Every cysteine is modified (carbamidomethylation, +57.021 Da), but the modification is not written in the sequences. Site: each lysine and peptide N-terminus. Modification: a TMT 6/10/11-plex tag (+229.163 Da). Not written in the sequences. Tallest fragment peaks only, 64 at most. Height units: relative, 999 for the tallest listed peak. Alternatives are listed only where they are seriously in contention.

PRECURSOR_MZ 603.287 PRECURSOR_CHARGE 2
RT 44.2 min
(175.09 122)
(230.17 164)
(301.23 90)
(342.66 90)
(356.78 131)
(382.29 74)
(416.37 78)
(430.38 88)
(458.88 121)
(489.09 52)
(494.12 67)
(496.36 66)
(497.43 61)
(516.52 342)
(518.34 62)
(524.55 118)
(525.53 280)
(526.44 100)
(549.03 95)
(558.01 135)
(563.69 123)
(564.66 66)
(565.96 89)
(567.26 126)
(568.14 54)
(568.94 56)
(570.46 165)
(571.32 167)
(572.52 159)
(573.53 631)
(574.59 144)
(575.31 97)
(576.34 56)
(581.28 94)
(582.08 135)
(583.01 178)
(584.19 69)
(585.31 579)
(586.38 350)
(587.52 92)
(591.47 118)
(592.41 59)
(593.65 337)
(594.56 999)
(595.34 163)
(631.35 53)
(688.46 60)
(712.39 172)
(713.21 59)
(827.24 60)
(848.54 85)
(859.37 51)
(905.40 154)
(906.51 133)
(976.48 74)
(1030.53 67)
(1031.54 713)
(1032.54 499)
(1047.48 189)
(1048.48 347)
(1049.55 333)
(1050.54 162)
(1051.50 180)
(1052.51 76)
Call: AGCGHFGDR
Estimated probability: 99%
Other contenders: none in contention
Chemical formula: C47[13C]4H77N16[15N]O15S | Theoretical neutral mass: 1204.5610 Da | Intensity explained: 36% | Cleavages seen: 8 of 8 | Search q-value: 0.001 | Protein: Protein TANC1 (TANC1, Q9C0D5) | Location: 1592-1600 | Neutral mass: 1204.559 Da | Order taken from the database: none
Peak annotations: 175.09 [y1] | 301.23 [b1] | 356.78 [b5^2] | 430.38 [b6^2] | 458.88 [b7^2] | 494.12 [y4] | 516.52 [b8^2] | 518.34 [b3] | 575.31 [b4] | 594.56 [precursor-H2O^2] | 631.35 [y5] | 688.46 [y6] | 712.39 [b5] | 713.21 [b5+i] | 848.54 [y7] | 859.37 [b6] | 905.40 [y8] | 1031.54 [b8] | 1032.54 [b8+i]

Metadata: The specimen is from Homo sapiens. Proximity-labeling proteomics compared the interaction partners of the closely related G protein subunits Gαi1 and Gαi2 to explain why Gαi1 engages targets such as PDZ-RhoGEF more strongly. Labeled proteins were digested on bead, multiplexed with TMT 11-plex and fractionated, so each run mixes all conditions. Digestion was done with trypsin. Tandem mass spectra were obtained on Orbitrap Fusion by means of CID fragmentation. MS2 resolution: low (0.5 m/z tolerance).